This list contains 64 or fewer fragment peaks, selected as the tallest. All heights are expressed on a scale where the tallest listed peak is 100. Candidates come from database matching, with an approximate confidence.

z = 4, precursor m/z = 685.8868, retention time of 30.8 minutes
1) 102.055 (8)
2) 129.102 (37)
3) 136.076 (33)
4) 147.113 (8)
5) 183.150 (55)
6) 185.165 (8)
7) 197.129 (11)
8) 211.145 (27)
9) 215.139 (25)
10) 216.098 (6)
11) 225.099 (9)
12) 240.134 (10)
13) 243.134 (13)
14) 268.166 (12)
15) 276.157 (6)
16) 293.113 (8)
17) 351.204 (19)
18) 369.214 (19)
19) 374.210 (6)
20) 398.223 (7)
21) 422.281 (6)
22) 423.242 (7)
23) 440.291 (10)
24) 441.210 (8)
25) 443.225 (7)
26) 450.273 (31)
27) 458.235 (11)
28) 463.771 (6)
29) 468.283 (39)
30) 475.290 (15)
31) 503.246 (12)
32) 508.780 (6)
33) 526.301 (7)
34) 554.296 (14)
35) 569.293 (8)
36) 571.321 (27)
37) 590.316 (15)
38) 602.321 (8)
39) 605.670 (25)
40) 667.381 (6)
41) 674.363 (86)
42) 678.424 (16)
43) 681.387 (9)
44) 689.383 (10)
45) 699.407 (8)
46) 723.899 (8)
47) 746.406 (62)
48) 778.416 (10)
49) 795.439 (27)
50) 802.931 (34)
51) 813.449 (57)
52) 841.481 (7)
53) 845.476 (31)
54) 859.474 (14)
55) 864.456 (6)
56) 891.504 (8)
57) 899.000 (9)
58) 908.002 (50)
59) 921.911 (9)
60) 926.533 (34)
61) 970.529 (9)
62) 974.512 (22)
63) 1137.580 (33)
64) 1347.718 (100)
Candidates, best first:
1. EIIKNTNLPIGTVPIYEVGVDAKEK (prob. 0.99)
Molecular formula: C124H206N30O39
Precursor mass error: +4.5 ppm
Explained intensity: 80%
Bonds covered: 17 of 24
Measured neutral mass: 2739.518 Da
Order taken from the database: E1-I2, I3-T6, G11-T12, P14-I15, A22-K23
Peak assignments: 147.113 y1 | 276.157 y2 | 475.290 y4 | 590.316 y5 | 689.383 y6 | 746.406 y7 | 845.476 y8 | 423.242 y8++ | 974.512 y9 | 1137.580 y10 | 569.293 y10++ | 1347.718 y12 | 674.363 y12++ | 723.899 y13++ | 802.931 y15++ | 859.474 y16++ | 908.002 y17++ | 605.670 y17+++ | 243.134 b2 | 699.407 b6 | 813.449 b7 | 926.533 b8 | 463.771 b8++ | 129.102 y1-H2O | 899.000 y17-H2O++ | 795.439 b7-H2O | 398.223 b7-H2O++ | 102.055 a1 | 215.139 a2 | 183.150 LP-CO internal | 197.129 VP internal | 211.145 LP internal | 216.098 NT internal | 268.166 PIG internal | 293.113 YE internal | 369.214 PIGT internal | 374.210 PIY internal | 443.225 NTNL internal | 458.235 KNTN internal | 468.283 PIGTV internal | 602.321 PIYEV internal | 136.076 imm. Y

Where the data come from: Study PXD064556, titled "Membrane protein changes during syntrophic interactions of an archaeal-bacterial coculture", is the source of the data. The study covers Nitratidesulfovibrio vulgaris str. Hildenborough and Methanococcus maripaludis S2. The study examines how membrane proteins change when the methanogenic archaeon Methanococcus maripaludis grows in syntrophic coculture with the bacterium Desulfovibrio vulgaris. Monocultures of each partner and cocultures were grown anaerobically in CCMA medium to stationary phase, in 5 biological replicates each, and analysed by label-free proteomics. The sample: treatment: monoculture; material: whole cells; medium: CCMA medium, anaerobic, 37 °C; time: stationary phase. The digest was prepared with trypsin. Spectra were acquired by HCD fragmentation; the instrument was Orbitrap Exploris 480.